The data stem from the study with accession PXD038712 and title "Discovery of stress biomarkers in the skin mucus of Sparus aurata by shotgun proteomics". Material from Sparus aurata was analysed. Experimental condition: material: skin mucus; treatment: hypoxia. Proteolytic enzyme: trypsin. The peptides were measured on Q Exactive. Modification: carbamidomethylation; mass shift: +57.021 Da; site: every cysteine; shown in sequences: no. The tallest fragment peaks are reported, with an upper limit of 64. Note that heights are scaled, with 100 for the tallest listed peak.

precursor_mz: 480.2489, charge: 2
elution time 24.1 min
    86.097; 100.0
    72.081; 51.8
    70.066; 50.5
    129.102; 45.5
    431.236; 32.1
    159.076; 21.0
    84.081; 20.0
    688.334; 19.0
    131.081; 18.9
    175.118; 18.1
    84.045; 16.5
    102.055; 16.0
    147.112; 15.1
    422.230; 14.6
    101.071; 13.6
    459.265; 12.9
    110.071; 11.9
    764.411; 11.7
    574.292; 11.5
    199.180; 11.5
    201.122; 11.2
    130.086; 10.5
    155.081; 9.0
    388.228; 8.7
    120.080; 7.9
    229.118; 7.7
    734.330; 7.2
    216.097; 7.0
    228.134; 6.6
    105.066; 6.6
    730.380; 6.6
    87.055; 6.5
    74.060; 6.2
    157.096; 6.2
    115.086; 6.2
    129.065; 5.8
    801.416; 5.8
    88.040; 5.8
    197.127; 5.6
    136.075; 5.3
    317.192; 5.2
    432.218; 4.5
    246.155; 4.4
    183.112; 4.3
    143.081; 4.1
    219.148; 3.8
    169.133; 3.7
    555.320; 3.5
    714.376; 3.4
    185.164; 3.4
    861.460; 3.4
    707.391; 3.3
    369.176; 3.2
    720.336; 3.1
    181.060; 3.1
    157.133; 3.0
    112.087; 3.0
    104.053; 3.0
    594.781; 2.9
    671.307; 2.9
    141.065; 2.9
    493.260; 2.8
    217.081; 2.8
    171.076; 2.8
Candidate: SALNDAAAAR
Est. probability: 0.99
Modified residues: none
Calculated monoisotopic mass: 958.4832 Da
Explained intensity: 34%
Bonds covered: 8 of 9
Protein match: Tetratricopeptide repeat domain 4 (TTC4, A0A671VVJ2)
Residues whose order the peaks leave open: S1-A2
Fragment annotation:
175.118  y1
246.155  y2
317.192  y3
388.228  y4
459.265  y5
574.292  y6
688.334  y7
801.416  y8
159.076  b2
671.307  y7-NH3
141.065  b2-H2O
369.176  b4-NH3
131.081  a2
86.097  immonium L/I
87.055  immonium N
88.040  immonium D
112.087  immonium R-NH3